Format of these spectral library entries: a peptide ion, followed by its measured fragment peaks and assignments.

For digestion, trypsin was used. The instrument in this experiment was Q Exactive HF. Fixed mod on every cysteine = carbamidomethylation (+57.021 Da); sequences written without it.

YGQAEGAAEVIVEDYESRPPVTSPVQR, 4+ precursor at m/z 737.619
213.160;9 <internal VI>,
228.134;5 <internal VQ>,
229.118;8 <internal EV>,
258.109;6 <internal AEG>,
312.120;4,
329.146;7 <internal QAE>,
344.146;6 <internal VED>,
349.151;8 <b3>,
439.189;4,
440.179;6,
488.723;5,
490.781;11 <y9++>,
499.300;6 <y4>,
549.230;6 <b5>,
568.831;8 <y10++>,
612.347;32 <y11++>,
676.869;26 <y12++>,
677.286;5 <b7>,
677.385;15,
687.382;9 <y6>,
748.324;10 <b8>,
758.402;69 <y13++>,
780.311;5,
815.914;77 <y14++>,
842.922;8,
859.355;6 <b9-H2O>,
860.346;6 <b9-NH3>,
871.429;14 <y15-H2O++>,
877.369;39 <b9>,
880.436;100 <y15++>,
883.501;5 <y8>,
912.459;5,
929.970;85 <y16++>,
958.426;6 <b10-H2O>,
959.415;5 <b10-NH3>,
976.438;38 <b10>,
980.556;26 <y9>,
986.512;32 <y17++>,
1036.051;7 <y18++>,
1089.524;11 <b11>
Conf.: 99%

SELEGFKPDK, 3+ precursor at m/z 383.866
84.045;11 <imm E-H2O>,
84.081;39 <imm K-NH3>,
86.097;100 <imm L/I>,
87.056;6,
102.056;22 <imm E>,
102.092;15,
110.072;9,
120.081;30 <imm F>,
126.055;18,
129.103;80 <y1-H2O>,
130.087;22 <y1-NH3>,
136.076;4,
144.066;5,
147.113;28 <y1>,
154.050;17,
171.077;17,
175.119;4,
187.071;4 <internal EG>,
189.087;46 <a2>,
197.129;11,
199.181;4,
213.088;5 <internal PD>,
215.139;34 <internal EL-CO>,
217.082;20 <b2>,
243.134;11 <internal EL>,
262.140;8 <y2>,
276.172;5 <internal FK>,
334.727;5,
341.183;7 <y3-H2O>,
346.192;5 <y6++>,
359.193;35 <y3>,
401.708;7 <y7-H2O++>,
444.275;4,
472.268;10,
487.286;6 <y4>,
585.375;9,
591.342;8,
691.381;16 <y6>,
802.403;4 <y7-H2O>,
820.421;9 <y7>
Conf.: 99%